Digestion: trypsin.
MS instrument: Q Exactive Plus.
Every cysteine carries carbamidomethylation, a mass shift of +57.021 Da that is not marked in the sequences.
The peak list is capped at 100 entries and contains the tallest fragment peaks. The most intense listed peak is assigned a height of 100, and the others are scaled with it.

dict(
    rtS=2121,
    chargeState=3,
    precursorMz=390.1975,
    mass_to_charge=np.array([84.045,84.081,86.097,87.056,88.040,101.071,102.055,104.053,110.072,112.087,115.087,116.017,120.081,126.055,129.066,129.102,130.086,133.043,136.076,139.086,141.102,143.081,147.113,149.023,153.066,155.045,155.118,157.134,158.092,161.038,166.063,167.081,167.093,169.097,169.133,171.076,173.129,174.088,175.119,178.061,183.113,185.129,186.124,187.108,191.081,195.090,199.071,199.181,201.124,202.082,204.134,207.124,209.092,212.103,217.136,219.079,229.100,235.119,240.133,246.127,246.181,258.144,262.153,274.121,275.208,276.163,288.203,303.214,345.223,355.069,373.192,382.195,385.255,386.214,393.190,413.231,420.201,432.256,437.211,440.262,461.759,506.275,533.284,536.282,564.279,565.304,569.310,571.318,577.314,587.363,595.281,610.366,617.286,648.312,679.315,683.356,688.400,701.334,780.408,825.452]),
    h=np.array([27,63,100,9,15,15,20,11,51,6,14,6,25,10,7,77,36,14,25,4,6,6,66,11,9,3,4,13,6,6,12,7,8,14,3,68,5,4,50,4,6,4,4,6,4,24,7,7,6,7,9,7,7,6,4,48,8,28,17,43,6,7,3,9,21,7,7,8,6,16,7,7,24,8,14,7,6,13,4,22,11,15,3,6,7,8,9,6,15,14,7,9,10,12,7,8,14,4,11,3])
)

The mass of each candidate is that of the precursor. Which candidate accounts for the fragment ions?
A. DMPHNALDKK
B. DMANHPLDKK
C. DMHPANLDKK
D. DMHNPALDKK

Best fit: A
Matching the b and y ions to the spectrum gives 6 for A, 3 for B, 4 for C and 3 for D.

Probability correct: 98%
Labelled peaks:
immonium K-NH3 84.081
immonium L/I 86.097
immonium N 87.056
a1 88.040
immonium M 104.053
immonium H 110.072
y1-H2O 129.102
y1-NH3 130.086
y1 147.113
y3-NH3 2+ 187.108
a2 219.079
y2 275.208
y7 2+ 413.231
internal PHNA 420.201
y8 2+ 461.759
internal PHNAL 533.284
internal PHNALD 648.312
y6 688.400
y7 825.452